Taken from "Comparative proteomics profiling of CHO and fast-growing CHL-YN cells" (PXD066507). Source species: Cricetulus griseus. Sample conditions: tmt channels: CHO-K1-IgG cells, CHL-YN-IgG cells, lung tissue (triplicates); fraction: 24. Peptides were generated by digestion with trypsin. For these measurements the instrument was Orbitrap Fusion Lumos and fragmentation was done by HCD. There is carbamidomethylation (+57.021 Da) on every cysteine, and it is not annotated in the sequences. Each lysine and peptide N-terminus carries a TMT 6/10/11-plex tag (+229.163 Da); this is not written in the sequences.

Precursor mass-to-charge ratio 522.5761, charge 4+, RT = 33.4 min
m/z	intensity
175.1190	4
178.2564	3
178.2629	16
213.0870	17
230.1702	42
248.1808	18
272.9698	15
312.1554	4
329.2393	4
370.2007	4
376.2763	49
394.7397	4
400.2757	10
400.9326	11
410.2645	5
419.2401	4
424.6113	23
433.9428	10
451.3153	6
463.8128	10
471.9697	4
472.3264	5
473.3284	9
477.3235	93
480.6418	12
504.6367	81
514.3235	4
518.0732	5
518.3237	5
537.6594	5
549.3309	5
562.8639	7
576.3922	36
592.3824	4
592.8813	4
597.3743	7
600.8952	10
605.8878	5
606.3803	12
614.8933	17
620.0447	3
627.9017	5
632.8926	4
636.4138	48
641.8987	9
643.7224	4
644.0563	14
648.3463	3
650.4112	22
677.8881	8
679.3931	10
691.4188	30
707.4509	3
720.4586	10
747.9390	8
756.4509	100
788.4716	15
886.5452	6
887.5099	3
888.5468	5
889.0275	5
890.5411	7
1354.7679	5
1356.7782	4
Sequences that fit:
#1 KTVRPTSAPDVTK - 0.99
Modifications: only the fixed ones
Monoisotopic mass: 2086.2719 Da
Mass error: +1.6 ppm
Intensity explained: 65%
Bond coverage: 7 of 12
Species: Cricetulus griseus
Residues whose order the peaks leave open: K1-R4, P5-S7
Explained peaks: 756.4509 b10^2, 477.3235 y2, 504.6367 b10^3, 376.2763 y1, 230.1702 cleaved tag, 576.3922 y3, 691.4188 y4, 650.4112 b8^2, 213.0870 internal-PD, 614.8933 b7^2, 788.4716 y5, 606.3803 b7-NH3^2, 433.9428 b8^3, 463.8128 b4-NH3^2, 641.8987 b8-NH3^2, 747.9390 b10-NH3^2, 562.8639 b6-NH3^2, 518.0732 precursor-H2O^4, 537.6594 b11^3, 518.3237 precursor-NH3^4, 605.8878 b7-H2O^2, 472.3264 b4^2, 410.2645 b7^3, 312.1554 internal-PDV, 394.7397 y5^2